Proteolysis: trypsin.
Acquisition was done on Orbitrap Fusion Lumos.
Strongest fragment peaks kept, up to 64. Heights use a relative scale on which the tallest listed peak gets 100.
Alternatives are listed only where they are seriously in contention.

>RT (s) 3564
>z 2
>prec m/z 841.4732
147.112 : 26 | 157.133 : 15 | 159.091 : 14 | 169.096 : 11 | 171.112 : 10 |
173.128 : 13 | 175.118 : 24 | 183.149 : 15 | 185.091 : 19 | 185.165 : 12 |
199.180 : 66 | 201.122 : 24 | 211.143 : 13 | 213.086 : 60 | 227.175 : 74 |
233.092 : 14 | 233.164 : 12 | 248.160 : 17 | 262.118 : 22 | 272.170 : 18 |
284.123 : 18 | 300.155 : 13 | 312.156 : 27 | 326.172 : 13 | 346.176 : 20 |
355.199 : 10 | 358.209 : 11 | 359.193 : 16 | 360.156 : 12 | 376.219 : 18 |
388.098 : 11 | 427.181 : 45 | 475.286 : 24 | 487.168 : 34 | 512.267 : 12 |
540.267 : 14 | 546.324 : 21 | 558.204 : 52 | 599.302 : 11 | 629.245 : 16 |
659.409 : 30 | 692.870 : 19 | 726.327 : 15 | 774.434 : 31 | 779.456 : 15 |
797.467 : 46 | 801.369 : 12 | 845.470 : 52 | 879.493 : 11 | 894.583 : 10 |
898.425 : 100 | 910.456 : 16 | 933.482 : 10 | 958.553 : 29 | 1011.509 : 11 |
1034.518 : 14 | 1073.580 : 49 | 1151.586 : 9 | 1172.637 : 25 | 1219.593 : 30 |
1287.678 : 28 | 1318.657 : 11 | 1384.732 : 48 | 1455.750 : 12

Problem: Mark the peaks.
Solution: y1 at 147.112; y2 at 248.160; y3 at 376.219; y4 at 475.286; y5 at 546.324; y6 at 659.409; y7 at 774.434; y8 at 845.470; y9 at 958.553; y10 at 1073.580; y12 at 1287.678; y13 at 1384.732; y13^2 at 692.870; b2 at 227.175; y3-H2O at 358.209; y3-NH3 at 359.193; a2 at 199.180; internal APD at 284.123; internal DLA at 300.155; internal PDV at 312.156; internal PDVD at 427.181; internal PDVDL at 540.267

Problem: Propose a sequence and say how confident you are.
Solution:
- LLAPDVDLADLAVQTK (prob. 99%)

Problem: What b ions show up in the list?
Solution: b2.